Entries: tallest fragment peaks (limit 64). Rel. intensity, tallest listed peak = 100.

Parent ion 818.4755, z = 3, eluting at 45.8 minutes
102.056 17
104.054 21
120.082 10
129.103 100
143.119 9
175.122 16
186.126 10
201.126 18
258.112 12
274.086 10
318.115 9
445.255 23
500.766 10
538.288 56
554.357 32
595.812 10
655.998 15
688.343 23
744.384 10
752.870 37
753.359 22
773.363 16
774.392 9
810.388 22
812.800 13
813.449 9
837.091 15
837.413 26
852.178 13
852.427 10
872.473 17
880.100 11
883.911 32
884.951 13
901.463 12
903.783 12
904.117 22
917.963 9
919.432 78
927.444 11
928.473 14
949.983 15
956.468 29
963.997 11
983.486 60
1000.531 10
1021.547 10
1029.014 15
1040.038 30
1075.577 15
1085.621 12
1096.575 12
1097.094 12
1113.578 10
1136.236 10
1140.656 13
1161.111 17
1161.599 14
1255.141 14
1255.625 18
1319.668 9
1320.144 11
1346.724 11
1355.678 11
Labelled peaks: y1 +R 175.122; y9++ 554.357; y18++ 1085.621; b10 1075.577; a2 143.119; precursor-NH3+++ 812.800; imm. E 102.056; imm. F 120.082
Best hit: IGISSVEELFRDIPEPVRLKR
How sure: 0.60
Could also be: something else (prob. 0.40)

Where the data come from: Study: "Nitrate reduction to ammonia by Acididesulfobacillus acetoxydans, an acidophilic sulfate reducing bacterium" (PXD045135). Species of origin: Acididesulfobacillus acetoxydans. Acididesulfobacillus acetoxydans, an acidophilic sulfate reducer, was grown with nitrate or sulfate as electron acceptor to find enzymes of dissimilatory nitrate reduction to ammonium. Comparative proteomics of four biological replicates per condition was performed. Recorded for this sample: strain: DSM 29876; material: cells; medium: anoxic basal medium with glycerol and yeast extract; time: mid-exponential phase; treatment: sulfate as electron acceptor (20 mM sulfate). For digestion, trypsin was used. Instrument = Orbitrap Exploris 480; fragmentation = HCD.